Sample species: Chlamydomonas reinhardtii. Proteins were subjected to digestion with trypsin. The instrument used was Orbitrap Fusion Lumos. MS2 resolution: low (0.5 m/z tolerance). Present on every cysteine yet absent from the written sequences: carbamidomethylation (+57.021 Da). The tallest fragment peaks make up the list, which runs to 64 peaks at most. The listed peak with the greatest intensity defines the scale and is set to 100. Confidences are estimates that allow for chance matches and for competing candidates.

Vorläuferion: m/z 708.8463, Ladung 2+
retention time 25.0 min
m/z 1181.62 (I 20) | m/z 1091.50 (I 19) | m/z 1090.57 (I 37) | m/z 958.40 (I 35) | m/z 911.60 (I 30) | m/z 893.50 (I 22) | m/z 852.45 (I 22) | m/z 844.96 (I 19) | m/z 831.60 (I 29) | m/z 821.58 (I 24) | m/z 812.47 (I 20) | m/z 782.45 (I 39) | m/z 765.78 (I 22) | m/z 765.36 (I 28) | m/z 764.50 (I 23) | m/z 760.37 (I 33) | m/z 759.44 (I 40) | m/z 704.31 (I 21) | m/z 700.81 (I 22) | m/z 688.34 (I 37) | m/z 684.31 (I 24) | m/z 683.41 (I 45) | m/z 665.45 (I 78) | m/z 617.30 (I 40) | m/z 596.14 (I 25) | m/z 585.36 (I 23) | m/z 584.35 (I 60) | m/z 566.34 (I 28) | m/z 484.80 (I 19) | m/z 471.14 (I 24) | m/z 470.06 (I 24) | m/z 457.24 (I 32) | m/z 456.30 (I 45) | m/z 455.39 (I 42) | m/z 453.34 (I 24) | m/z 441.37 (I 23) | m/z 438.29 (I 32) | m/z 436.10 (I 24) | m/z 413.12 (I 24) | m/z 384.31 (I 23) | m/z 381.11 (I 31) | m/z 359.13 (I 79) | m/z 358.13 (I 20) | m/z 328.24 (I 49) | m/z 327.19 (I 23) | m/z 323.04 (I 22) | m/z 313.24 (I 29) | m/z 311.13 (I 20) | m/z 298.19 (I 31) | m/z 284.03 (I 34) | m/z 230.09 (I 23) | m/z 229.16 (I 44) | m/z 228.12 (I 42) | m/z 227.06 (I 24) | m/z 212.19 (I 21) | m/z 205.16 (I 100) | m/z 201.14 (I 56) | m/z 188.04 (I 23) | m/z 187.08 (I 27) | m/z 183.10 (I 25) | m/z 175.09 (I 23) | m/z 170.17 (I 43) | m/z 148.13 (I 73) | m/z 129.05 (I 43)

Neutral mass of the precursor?
1415.678 Da, obtained as 2 × (m/z − 1.00728).

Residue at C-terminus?
It is glutamate (E).

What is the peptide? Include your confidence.
EVVKQVVEEGDGE - firm

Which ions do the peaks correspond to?
148.13 [y(1)] | 187.08 [y(2)-H2O] | 201.14 [a(2)] | 205.16 [y(2)] | 229.16 [b(2)] | 328.24 [b(3)] | 438.29 [b(4)-H2O] | 456.30 [b(4)] | 566.34 [b(5)-H2O] | 584.35 [b(5)] | 585.36 [b(5) isotope] | 665.45 [b(6)-H2O] | 683.41 [b(6)] | 684.31 [b(6) isotope] | 764.50 [b(7)-H2O] | 782.45 [b(7)] | 893.50 [b(8)-H2O] | 911.60 [b(8)]